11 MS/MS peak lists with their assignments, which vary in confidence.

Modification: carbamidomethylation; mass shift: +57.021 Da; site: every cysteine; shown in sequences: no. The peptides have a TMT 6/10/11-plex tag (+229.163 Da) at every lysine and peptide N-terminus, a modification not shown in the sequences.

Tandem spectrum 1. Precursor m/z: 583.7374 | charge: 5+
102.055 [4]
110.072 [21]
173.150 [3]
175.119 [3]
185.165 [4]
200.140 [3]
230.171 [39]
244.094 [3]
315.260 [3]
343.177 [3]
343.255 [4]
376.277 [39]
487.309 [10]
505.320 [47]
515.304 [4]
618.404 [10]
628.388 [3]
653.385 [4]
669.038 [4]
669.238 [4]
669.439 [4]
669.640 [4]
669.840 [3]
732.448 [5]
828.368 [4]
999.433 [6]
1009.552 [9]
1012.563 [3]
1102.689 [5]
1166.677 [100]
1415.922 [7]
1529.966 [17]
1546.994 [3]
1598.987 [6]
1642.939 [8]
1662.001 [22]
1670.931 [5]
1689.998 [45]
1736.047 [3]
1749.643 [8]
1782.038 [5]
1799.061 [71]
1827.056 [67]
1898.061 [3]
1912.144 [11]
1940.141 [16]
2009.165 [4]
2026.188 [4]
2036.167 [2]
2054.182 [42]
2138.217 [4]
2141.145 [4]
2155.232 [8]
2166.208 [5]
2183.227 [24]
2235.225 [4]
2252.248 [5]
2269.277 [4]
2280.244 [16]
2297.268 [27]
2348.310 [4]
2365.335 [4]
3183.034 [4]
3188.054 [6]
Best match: IGAETKKNCHLNENIEK
Assignment confidence: 99%
Mods: only the fixed ones | Formula: C115[13C]16H220N30[15N]4O37S | Matched intensity: 69% | Bond coverage: 11 of 16 | Organism: Homo sapiens | Precursor neutral mass: 2913.651 Da | Residues the ladder does not order: G2-K7
Fragment assignments:
102.055 [4] "immonium E"
110.072 [21] "immonium H"
173.150 [3] "?"
175.119 [3] "?"
185.165 [4] "?"
200.140 [3] "?"
230.171 [39] "intact tag"
244.094 [3] "int. NE"
315.260 [3] "a1"
343.177 [3] "?"
343.255 [4] "b1"
376.277 [39] "y1"
487.309 [10] "y2-18"
505.320 [47] "y2"
515.304 [4] "?"
618.404 [10] "y3"
628.388 [3] "?"
653.385 [4] "?"
669.038 [4] "?"
669.238 [4] "?"
669.439 [4] "?"
669.640 [4] "?"
669.840 [3] "?"
732.448 [5] "y4"
828.368 [4] "?"
999.433 [6] "?"
1009.552 [9] "?"
1012.563 [3] "?"
1102.689 [5] "?"
1166.677 [100] "?"
1415.922 [7] "b7"
1529.966 [17] "b8"
1546.994 [3] "?"
1598.987 [6] "?"
1642.939 [8] "?"
1662.001 [22] "a9"
1670.931 [5] "?"
1689.998 [45] "b9"
1736.047 [3] "?"
1749.643 [8] "?"
1782.038 [5] "?"
1799.061 [71] "a10"
1827.056 [67] "b10"
1898.061 [3] "?"
1912.144 [11] "a11"
1940.141 [16] "b11"
2009.165 [4] "?"
2026.188 [4] "a12"
2036.167 [2] "b12-18"
2054.182 [42] "b12"
2138.217 [4] "?"
2141.145 [4] "?"
2155.232 [8] "a13"
2166.208 [5] "b13-17"
2183.227 [24] "b13"
2235.225 [4] "?"
2252.248 [5] "?"
2269.277 [4] "a14"
2280.244 [16] "b14-17"
2297.268 [27] "b14"
2348.310 [4] "?"
2365.335 [4] "?"
3183.034 [4] "?"
3188.054 [6] "?"

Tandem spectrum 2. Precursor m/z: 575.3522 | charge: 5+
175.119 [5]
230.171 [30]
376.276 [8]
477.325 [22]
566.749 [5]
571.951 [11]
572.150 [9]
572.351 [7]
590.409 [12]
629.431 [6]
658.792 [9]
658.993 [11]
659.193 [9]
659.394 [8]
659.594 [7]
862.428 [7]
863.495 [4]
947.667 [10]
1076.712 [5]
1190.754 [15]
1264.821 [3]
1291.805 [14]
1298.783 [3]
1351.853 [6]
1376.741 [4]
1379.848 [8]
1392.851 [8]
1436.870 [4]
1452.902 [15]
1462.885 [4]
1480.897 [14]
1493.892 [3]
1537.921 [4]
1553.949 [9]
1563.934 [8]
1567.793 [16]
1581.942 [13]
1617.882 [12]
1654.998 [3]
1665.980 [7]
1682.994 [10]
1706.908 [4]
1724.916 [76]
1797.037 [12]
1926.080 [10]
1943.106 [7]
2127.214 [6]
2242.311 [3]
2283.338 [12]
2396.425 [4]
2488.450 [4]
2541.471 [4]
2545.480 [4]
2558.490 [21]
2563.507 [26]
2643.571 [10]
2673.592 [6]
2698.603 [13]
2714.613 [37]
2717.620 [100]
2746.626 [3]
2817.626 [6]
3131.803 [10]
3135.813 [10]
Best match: IQTLSAIDTIKINGDLQITK
Assignment confidence: 45%
Also possible: something else, probability 55%
Precursor neutral mass: 2871.725 Da
Fragment assignments:
175.119 [5] "?"
230.171 [30] "intact tag"
376.276 [8] "y1"
477.325 [22] "y2"
566.749 [5] "?"
571.951 [11] "parent-17^5+"
572.150 [9] "parent-17^5+ M+1"
572.351 [7] "parent-17^5+ M+2"
590.409 [12] "y3"
629.431 [6] "?"
658.792 [9] "?"
658.993 [11] "?"
659.193 [9] "?"
659.394 [8] "?"
659.594 [7] "?"
862.428 [7] "?"
863.495 [4] "?"
947.667 [10] "?"
1076.712 [5] "?"
1190.754 [15] "?"
1264.821 [3] "?"
1291.805 [14] "?"
1298.783 [3] "?"
1351.853 [6] "?"
1376.741 [4] "?"
1379.848 [8] "?"
1392.851 [8] "?"
1436.870 [4] "parent^2+"
1452.902 [15] "?"
1462.885 [4] "?"
1480.897 [14] "?"
1493.892 [3] "?"
1537.921 [4] "?"
1553.949 [9] "?"
1563.934 [8] "?"
1567.793 [16] "?"
1581.942 [13] "?"
1617.882 [12] "?"
1654.998 [3] "?"
1665.980 [7] "?"
1682.994 [10] "?"
1706.908 [4] "?"
1724.916 [76] "?"
1797.037 [12] "?"
1926.080 [10] "?"
1943.106 [7] "?"
2127.214 [6] "?"
2242.311 [3] "?"
2283.338 [12] "b17"
2396.425 [4] "b18"
2488.450 [4] "?"
2541.471 [4] "?"
2545.480 [4] "?"
2558.490 [21] "?"
2563.507 [26] "?"
2643.571 [10] "?"
2673.592 [6] "?"
2698.603 [13] "?"
2714.613 [37] "?"
2717.620 [100] "?"
2746.626 [3] "?"
2817.626 [6] "?"
3131.803 [10] "?"
3135.813 [10] "?"

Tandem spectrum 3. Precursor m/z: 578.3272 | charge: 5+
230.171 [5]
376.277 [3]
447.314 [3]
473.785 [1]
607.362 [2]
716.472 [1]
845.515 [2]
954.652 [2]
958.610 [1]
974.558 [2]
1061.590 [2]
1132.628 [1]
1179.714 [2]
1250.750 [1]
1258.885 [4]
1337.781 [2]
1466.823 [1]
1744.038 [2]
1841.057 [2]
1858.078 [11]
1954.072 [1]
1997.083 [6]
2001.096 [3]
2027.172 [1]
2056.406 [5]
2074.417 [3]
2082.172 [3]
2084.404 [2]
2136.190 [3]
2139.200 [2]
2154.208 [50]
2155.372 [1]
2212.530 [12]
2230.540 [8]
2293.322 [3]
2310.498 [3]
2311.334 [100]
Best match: KEEEDLEALIAHFQTLDAK
Assignment confidence: 70%
Also possible: something else, probability 30%
Precursor neutral mass: 2886.600 Da
Fragment assignments:
230.171 [5] "intact tag"
376.277 [3] "y1"
447.314 [3] "y2"
473.785 [1] "?"
607.362 [2] "?"
716.472 [1] "b2"
845.515 [2] "b3"
954.652 [2] "?"
958.610 [1] "?"
974.558 [2] "b4"
1061.590 [2] "?"
1132.628 [1] "?"
1179.714 [2] "?"
1250.750 [1] "?"
1258.885 [4] "?"
1337.781 [2] "?"
1466.823 [1] "?"
1744.038 [2] "?"
1841.057 [2] "?"
1858.078 [11] "?"
1954.072 [1] "?"
1997.083 [6] "?"
2001.096 [3] "?"
2027.172 [1] "?"
2056.406 [5] "?"
2074.417 [3] "?"
2082.172 [3] "?"
2084.404 [2] "?"
2136.190 [3] "?"
2139.200 [2] "?"
2154.208 [50] "?"
2155.372 [1] "?"
2212.530 [12] "?"
2230.540 [8] "?"
2293.322 [3] "?"
2310.498 [3] "?"
2311.334 [100] "?"

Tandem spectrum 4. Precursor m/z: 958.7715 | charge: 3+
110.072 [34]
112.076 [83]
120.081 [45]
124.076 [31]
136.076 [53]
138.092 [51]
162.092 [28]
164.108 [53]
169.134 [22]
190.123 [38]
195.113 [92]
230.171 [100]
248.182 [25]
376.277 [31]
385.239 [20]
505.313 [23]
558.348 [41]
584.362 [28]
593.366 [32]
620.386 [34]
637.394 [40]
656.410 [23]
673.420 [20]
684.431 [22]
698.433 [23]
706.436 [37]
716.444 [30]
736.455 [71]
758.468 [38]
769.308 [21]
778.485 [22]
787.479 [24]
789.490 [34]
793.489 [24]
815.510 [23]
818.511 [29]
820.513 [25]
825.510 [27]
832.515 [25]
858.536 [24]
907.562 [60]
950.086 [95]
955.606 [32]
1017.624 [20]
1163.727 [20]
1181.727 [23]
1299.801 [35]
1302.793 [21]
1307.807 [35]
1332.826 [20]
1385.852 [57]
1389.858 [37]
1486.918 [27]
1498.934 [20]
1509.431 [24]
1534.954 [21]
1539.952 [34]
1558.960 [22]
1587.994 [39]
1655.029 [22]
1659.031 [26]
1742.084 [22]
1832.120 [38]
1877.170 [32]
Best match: no peptide assigned
Precursor neutral mass: 2873.293 Da

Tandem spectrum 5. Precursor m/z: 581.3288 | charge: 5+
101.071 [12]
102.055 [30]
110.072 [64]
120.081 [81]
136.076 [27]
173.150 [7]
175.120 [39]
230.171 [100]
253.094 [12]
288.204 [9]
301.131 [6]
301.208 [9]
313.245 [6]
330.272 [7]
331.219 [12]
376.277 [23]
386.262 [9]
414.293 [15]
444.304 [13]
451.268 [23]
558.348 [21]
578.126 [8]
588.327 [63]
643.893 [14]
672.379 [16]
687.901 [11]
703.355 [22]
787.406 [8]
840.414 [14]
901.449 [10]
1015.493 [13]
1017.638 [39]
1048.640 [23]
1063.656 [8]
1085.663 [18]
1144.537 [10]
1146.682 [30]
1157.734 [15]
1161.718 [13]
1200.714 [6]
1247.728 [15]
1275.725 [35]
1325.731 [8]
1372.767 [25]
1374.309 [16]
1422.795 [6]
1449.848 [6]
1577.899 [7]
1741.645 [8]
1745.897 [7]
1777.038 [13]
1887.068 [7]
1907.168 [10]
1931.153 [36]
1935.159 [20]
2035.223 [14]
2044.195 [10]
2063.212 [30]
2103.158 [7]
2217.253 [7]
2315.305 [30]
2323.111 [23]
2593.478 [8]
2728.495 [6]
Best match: TLNELKEYQKQHDHYLR
Assignment confidence: 99%
Mods: only the fixed ones | Formula: C122[13C]12H211N32[15N]3O36 | Matched intensity: 51% | Bond coverage: 15 of 16 | Organism: Homo sapiens | Precursor neutral mass: 2901.608 Da | Residues the ladder does not order: E4-L5
Fragment assignments:
101.071 [12] "immonium Q"
102.055 [30] "immonium E"
110.072 [64] "immonium H"
120.081 [81] "?"
136.076 [27] "immonium Y"
173.150 [7] "?"
175.120 [39] "y1"
230.171 [100] "intact tag"
253.094 [12] "?"
288.204 [9] "y2"
301.131 [6] "?"
301.208 [9] "?"
313.245 [6] "?"
330.272 [7] "?"
331.219 [12] "b1"
376.277 [23] "?"
386.262 [9] "?"
414.293 [15] "?"
444.304 [13] "b2"
451.268 [23] "y3"
558.348 [21] "b3"
578.126 [8] "?"
588.327 [63] "y4"
643.893 [14] "b7^2+"
672.379 [16] "?"
687.901 [11] "?"
703.355 [22] "y5"
787.406 [8] "?"
840.414 [14] "y6"
901.449 [10] "?"
1015.493 [13] "?"
1017.638 [39] "?"
1048.640 [23] "?"
1063.656 [8] "?"
1085.663 [18] "?"
1144.537 [10] "?"
1146.682 [30] "?"
1157.734 [15] "b6"
1161.718 [13] "?"
1200.714 [6] "?"
1247.728 [15] "?"
1275.725 [35] "?"
1325.731 [8] "y8"
1372.767 [25] "?"
1374.309 [16] "?"
1422.795 [6] "?"
1449.848 [6] "b8"
1577.899 [7] "b9"
1741.645 [8] "?"
1745.897 [7] "y11"
1777.038 [13] "?"
1887.068 [7] "?"
1907.168 [10] "a10"
1931.153 [36] "?"
1935.159 [20] "b10"
2035.223 [14] "a11"
2044.195 [10] "?"
2063.212 [30] "b11"
2103.158 [7] "y12"
2217.253 [7] "?"
2315.305 [30] "b13"
2323.111 [23] "?"
2593.478 [8] "?"
2728.495 [6] "b16"

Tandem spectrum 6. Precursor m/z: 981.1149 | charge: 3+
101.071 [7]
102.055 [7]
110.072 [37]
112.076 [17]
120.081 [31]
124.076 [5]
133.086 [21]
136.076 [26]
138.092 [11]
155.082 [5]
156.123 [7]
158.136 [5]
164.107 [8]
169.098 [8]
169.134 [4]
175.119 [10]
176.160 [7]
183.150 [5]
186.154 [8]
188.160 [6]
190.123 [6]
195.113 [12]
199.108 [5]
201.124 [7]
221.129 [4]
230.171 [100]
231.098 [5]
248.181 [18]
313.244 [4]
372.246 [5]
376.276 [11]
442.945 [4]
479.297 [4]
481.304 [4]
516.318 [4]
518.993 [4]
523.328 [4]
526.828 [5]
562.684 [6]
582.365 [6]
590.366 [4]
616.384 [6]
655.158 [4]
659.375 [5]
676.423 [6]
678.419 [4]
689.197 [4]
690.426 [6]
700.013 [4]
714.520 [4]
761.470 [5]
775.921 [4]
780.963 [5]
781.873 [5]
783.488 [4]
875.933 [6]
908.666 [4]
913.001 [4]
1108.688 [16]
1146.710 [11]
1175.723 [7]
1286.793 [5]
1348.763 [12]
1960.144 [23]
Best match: unassigned
Precursor neutral mass: 2940.323 Da

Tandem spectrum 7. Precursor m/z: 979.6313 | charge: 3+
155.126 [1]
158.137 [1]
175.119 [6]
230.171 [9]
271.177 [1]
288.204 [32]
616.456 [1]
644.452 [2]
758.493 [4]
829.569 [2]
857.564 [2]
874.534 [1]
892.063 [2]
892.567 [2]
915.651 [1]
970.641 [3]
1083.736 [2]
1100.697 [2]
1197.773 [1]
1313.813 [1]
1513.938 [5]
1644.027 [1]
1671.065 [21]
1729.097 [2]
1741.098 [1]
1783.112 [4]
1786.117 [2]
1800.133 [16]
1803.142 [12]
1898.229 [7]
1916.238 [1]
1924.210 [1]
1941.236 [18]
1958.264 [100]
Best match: SILLFGGAAAVAILAVAIGVALALRK
Assignment confidence: 60%
Also possible: something else, probability 40%
Precursor neutral mass: 2935.872 Da
Fragment assignments:
155.126 [1] "?"
158.137 [1] "?"
175.119 [6] "?"
230.171 [9] "intact tag"
271.177 [1] "?"
288.204 [32] "?"
616.456 [1] "?"
644.452 [2] "?"
758.493 [4] "?"
829.569 [2] "y5"
857.564 [2] "?"
874.534 [1] "?"
892.063 [2] "?"
892.567 [2] "?"
915.651 [1] "?"
970.641 [3] "?"
1083.736 [2] "?"
1100.697 [2] "?"
1197.773 [1] "y23^2+"
1313.813 [1] "?"
1513.938 [5] "?"
1644.027 [1] "?"
1671.065 [21] "?"
1729.097 [2] "?"
1741.098 [1] "?"
1783.112 [4] "?"
1786.117 [2] "?"
1800.133 [16] "?"
1803.142 [12] "?"
1898.229 [7] "?"
1916.238 [1] "?"
1924.210 [1] "?"
1941.236 [18] "?"
1958.264 [100] "?"

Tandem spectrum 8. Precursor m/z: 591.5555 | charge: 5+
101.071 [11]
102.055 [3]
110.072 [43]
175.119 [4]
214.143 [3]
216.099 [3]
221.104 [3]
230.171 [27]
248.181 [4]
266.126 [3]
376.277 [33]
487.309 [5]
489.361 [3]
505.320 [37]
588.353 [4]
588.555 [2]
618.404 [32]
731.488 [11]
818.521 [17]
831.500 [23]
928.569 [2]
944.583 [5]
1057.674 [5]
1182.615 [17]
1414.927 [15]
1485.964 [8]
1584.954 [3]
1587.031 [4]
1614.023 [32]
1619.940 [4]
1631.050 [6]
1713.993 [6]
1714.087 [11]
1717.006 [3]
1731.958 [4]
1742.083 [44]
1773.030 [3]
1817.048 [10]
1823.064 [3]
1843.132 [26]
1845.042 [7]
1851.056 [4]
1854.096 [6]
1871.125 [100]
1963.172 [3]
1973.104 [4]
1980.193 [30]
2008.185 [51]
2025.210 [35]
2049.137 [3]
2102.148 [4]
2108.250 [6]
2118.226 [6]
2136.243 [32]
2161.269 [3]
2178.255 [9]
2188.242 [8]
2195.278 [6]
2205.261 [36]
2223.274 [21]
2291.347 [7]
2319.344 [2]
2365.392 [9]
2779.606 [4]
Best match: EKDLLKAQQEHQSLLEK
Assignment confidence: 99%
Mods: only the fixed ones | Formula: C120[13C]16H229N29[15N]4O38 | Matched intensity: 79% | Bond coverage: 14 of 16 | Organism: Homo sapiens | Precursor neutral mass: 2952.741 Da | Residues the ladder does not order: E1-D3
Fragment assignments:
101.071 [11] "immonium Q"
102.055 [3] "immonium E"
110.072 [43] "immonium H"
175.119 [4] "?"
214.143 [3] "?"
216.099 [3] "int. QS"
221.104 [3] "?"
230.171 [27] "intact tag"
248.181 [4] "?"
266.126 [3] "int. HQ"
376.277 [33] "y1"
487.309 [5] "y2-18"
489.361 [3] "?"
505.320 [37] "y2"
588.353 [4] "?"
588.555 [2] "?"
618.404 [32] "y3"
731.488 [11] "y4"
818.521 [17] "y5"
831.500 [23] "b3"
928.569 [2] "y6-18"
944.583 [5] "b4"
1057.674 [5] "b5"
1182.615 [17] "?"
1414.927 [15] "b6"
1485.964 [8] "b7"
1584.954 [3] "?"
1587.031 [4] "?"
1614.023 [32] "b8"
1619.940 [4] "?"
1631.050 [6] "?"
1713.993 [6] "?"
1714.087 [11] "a9"
1717.006 [3] "?"
1731.958 [4] "?"
1742.083 [44] "b9"
1773.030 [3] "?"
1817.048 [10] "?"
1823.064 [3] "?"
1843.132 [26] "a10"
1845.042 [7] "?"
1851.056 [4] "?"
1854.096 [6] "b10-17"
1871.125 [100] "b10"
1963.172 [3] "?"
1973.104 [4] "?"
1980.193 [30] "a11"
2008.185 [51] "b11"
2025.210 [35] "?"
2049.137 [3] "?"
2102.148 [4] "?"
2108.250 [6] "a12"
2118.226 [6] "b12-18"
2136.243 [32] "b12"
2161.269 [3] "?"
2178.255 [9] "?"
2188.242 [8] "?"
2195.278 [6] "a13"
2205.261 [36] "b13-18"
2223.274 [21] "b13"
2291.347 [7] "?"
2319.344 [2] "b14-17"
2365.392 [9] "?"
2779.606 [4] "?"

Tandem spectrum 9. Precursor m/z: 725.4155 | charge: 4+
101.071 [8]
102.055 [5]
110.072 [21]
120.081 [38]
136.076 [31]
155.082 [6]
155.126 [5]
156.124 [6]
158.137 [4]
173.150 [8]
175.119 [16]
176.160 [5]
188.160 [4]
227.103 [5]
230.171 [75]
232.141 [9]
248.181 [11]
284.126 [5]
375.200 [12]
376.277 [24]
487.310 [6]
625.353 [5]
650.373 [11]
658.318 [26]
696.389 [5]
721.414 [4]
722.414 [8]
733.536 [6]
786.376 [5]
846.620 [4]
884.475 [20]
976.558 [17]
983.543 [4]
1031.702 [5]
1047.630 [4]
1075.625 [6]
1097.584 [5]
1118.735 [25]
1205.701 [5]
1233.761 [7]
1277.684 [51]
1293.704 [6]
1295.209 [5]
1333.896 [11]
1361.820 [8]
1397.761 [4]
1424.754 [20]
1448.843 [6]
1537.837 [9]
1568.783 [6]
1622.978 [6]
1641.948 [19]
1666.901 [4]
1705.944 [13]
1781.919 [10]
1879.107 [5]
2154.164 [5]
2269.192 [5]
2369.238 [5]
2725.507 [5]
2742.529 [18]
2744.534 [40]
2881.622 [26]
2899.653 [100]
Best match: MEKEVSDFIQDSGQIKK
Assignment confidence: 99%
Mods: only the fixed ones | Formula: C117[13C]16H220N26[15N]4O38S | Matched intensity: 36% | Bond coverage: 11 of 16 | Organism: Homo sapiens | Precursor neutral mass: 2897.633 Da | Residues the ladder does not order: M1-E4, S6-D7, G13-Q14
Fragment assignments:
101.071 [8] "immonium Q"
102.055 [5] "immonium E"
110.072 [21] "?"
120.081 [38] "immonium F"
136.076 [31] "?"
155.082 [6] "?"
155.126 [5] "?"
156.124 [6] "?"
158.137 [4] "?"
173.150 [8] "?"
175.119 [16] "?"
176.160 [5] "?"
188.160 [4] "?"
227.103 [5] "?"
230.171 [75] "intact tag"
232.141 [9] "?"
248.181 [11] "?"
284.126 [5] "?"
375.200 [12] "?"
376.277 [24] "y1"
487.310 [6] "?"
625.353 [5] "?"
650.373 [11] "?"
658.318 [26] "?"
696.389 [5] "?"
721.414 [4] "?"
722.414 [8] "?"
733.536 [6] "y2"
786.376 [5] "?"
846.620 [4] "y3"
884.475 [20] "?"
976.558 [17] "b4"
983.543 [4] "?"
1031.702 [5] "y5"
1047.630 [4] "a5"
1075.625 [6] "b5"
1097.584 [5] "?"
1118.735 [25] "y6"
1205.701 [5] "?"
1233.761 [7] "y7"
1277.684 [51] "b7"
1293.704 [6] "?"
1295.209 [5] "?"
1333.896 [11] "?"
1361.820 [8] "y8"
1397.761 [4] "?"
1424.754 [20] "b8"
1448.843 [6] "?"
1537.837 [9] "b9"
1568.783 [6] "?"
1622.978 [6] "?"
1641.948 [19] "?"
1666.901 [4] "?"
1705.944 [13] "?"
1781.919 [10] "?"
1879.107 [5] "?"
2154.164 [5] "?"
2269.192 [5] "?"
2369.238 [5] "?"
2725.507 [5] "?"
2742.529 [18] "?"
2744.534 [40] "?"
2881.622 [26] "?"
2899.653 [100] "?"

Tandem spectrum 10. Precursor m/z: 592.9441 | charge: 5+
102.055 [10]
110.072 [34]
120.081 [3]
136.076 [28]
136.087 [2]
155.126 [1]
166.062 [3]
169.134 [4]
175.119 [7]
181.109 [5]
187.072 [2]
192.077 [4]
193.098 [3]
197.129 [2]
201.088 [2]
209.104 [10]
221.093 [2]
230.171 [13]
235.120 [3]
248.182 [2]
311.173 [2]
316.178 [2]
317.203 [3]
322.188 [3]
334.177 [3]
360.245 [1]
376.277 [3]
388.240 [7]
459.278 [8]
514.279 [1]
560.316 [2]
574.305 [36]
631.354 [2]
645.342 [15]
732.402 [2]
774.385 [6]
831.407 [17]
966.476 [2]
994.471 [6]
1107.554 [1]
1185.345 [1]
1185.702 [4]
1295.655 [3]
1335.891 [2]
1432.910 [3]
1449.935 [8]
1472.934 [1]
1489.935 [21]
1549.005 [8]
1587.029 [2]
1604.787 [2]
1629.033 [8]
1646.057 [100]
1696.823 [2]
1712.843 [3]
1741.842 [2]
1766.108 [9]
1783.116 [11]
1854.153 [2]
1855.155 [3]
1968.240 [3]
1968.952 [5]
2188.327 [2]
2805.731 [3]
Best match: SAADAEGYLAHPVNAYKLVKR
Assignment confidence: 99%
Mods: only the fixed ones | Formula: C126[13C]12H221N32[15N]3O36 | Matched intensity: 82% | Bond coverage: 15 of 20 | Organism: Homo sapiens | Precursor neutral mass: 2959.684 Da | Residues the ladder does not order: A15-K20
Fragment assignments:
102.055 [10] "immonium E"
110.072 [34] "immonium H"
120.081 [3] "?"
136.076 [28] "immonium Y"
136.087 [2] "?"
155.126 [1] "?"
166.062 [3] "?"
169.134 [4] "int. PV-28"
175.119 [7] "y1"
181.109 [5] "int. AH-28"
187.072 [2] "int. AD"
192.077 [4] "?"
193.098 [3] "int. GY-28"
197.129 [2] "int. PV"
201.088 [2] "int. AE"
209.104 [10] "int. AH"
221.093 [2] "int. GY"
230.171 [13] "intact tag"
235.120 [3] "int. HP"
248.182 [2] "?"
311.173 [2] "int. PVN"
316.178 [2] "?"
317.203 [3] "b1"
322.188 [3] "int. LAH"
334.177 [3] "int. GYL"
360.245 [1] "a2"
376.277 [3] "?"
388.240 [7] "b2"
459.278 [8] "b3"
514.279 [1] "?"
560.316 [2] "?"
574.305 [36] "b4"
631.354 [2] "?"
645.342 [15] "b5"
732.402 [2] "?"
774.385 [6] "b6"
831.407 [17] "b7"
966.476 [2] "a8"
994.471 [6] "b8"
1107.554 [1] "b9"
1185.345 [1] "?"
1185.702 [4] "y17-17^2+"
1295.655 [3] "?"
1335.891 [2] "y7"
1432.910 [3] "y8-17"
1449.935 [8] "y8"
1472.934 [1] "?"
1489.935 [21] "?"
1549.005 [8] "y9"
1587.029 [2] "?"
1604.787 [2] "?"
1629.033 [8] "y10-17"
1646.057 [100] "y10"
1696.823 [2] "?"
1712.843 [3] "?"
1741.842 [2] "?"
1766.108 [9] "?"
1783.116 [11] "y11"
1854.153 [2] "y12"
1855.155 [3] "y12 M+1"
1968.240 [3] "?"
1968.952 [5] "?"
2188.327 [2] "?"
2805.731 [3] "?"

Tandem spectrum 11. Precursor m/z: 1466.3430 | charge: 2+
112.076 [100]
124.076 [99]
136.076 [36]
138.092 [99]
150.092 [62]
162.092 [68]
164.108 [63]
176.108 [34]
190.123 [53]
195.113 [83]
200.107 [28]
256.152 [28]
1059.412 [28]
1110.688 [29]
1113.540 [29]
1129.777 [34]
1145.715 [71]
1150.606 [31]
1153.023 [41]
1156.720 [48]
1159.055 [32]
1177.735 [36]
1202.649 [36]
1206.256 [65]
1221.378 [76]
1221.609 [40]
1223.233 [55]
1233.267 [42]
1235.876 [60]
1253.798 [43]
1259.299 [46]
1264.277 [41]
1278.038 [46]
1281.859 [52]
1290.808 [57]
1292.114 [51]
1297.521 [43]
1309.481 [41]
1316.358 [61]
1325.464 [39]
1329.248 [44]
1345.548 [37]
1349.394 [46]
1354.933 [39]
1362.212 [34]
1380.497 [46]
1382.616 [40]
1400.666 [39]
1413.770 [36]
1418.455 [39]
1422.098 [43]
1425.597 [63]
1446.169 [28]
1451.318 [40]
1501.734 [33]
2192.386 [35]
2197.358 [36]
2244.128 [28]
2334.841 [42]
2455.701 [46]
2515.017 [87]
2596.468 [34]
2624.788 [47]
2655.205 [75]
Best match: no peptide assigned
Precursor neutral mass: 2930.671 Da

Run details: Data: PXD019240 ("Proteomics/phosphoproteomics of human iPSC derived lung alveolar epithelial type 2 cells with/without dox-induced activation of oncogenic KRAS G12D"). The biological material was derived from Homo sapiens. The protein sample was treated with trypsin for digestion. Measured on Q Exactive HF-X. Note that fragments of known charge are reported as if singly charged.